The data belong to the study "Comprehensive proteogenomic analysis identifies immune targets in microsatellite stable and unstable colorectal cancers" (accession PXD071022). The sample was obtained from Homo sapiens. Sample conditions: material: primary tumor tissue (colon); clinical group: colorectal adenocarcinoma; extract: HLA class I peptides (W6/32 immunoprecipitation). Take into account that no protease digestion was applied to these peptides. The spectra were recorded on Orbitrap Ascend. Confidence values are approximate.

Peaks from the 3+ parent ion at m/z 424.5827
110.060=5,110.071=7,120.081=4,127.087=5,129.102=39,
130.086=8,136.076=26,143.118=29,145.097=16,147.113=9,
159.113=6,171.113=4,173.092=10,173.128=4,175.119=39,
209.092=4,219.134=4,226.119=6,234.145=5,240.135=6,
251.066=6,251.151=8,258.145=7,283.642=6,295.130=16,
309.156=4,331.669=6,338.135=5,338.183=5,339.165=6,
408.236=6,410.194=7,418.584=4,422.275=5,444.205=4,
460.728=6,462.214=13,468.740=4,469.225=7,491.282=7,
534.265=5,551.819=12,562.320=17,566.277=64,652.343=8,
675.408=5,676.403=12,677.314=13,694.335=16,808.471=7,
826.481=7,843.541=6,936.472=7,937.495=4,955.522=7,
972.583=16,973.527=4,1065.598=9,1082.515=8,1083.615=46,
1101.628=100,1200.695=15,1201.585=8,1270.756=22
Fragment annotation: y1 +K = 147.113, y7 = 843.541, y7++ = 422.275, y8 +E = 972.583, y9 +E = 1101.628, y10 +V = 1200.695, b2 +AV = 171.113, y1-H2O = 129.102, y1-NH3 = 130.086, y2-H2O = 258.145, y9-H2O = 1083.615, a2 = 143.118, prec-H2O+++ = 418.584
Putative peptide: AVEEAVRLKEK (high)
Modifications: none
Elemental formula: C55H98N16O18
Bond coverage: 5 of 10
Source protein: Electron transfer flavoprotein subunit beta (ETFB, P38117)
Order not fixed by the main ion series: A5-E10
Apparently also in the isolation window: ATYNKQPMYR [z=3] - b2 = 173.092, y1 = 175.119, y2 = 338.183, y3 = 469.225, y4 = 566.277, y5 = 694.335, y7 = 936.472